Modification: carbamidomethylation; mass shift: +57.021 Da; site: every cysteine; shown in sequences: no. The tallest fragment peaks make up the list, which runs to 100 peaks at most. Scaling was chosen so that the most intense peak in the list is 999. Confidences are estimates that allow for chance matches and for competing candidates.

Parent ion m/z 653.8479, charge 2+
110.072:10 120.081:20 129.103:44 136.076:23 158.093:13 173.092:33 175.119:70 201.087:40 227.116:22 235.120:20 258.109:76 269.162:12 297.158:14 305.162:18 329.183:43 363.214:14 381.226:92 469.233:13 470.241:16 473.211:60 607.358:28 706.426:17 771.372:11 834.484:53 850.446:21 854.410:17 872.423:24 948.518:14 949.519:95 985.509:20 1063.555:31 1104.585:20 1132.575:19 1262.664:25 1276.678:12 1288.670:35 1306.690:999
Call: SRNDQVATLFR, probability 99%
Calculated monoisotopic mass: 1305.6789 Da
Precursor mass error: +1.8 ppm
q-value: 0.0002
Source protein: Argininosuccinate lyase (argH, A0ABY3ZA43)
Location: 115-125
Taxon: Streptomyces rimosus
Precursor neutral mass: 1305.681 Da
Residues the ladder does not order: S1-R2
Annotation: 1306.690: precursor, 949.519: y8, 175.119: y1, 473.211: b4, 834.484: y7, 1063.555: y9, 607.358: y5, 872.423: b8, 227.116: b2-NH3, 985.509: b9, 1104.585: a10, 120.081: Imm-F, 1132.575: b10, 305.162: y2-NH3, 706.426: y6, 854.410: b8-H2O, 158.093: y1-NH3, 771.372: b7

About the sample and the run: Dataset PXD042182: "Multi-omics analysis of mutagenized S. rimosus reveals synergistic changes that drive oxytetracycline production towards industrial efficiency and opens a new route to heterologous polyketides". Material from Streptomyces rimosus subsp. rimosus was analysed. The sample: material: cells. The proteins were cleaved with trypsin. For these measurements the instrument was Q Exactive HF. Multiply charged fragments may be listed at their singly charged m/z, since the data were charge-deconvoluted.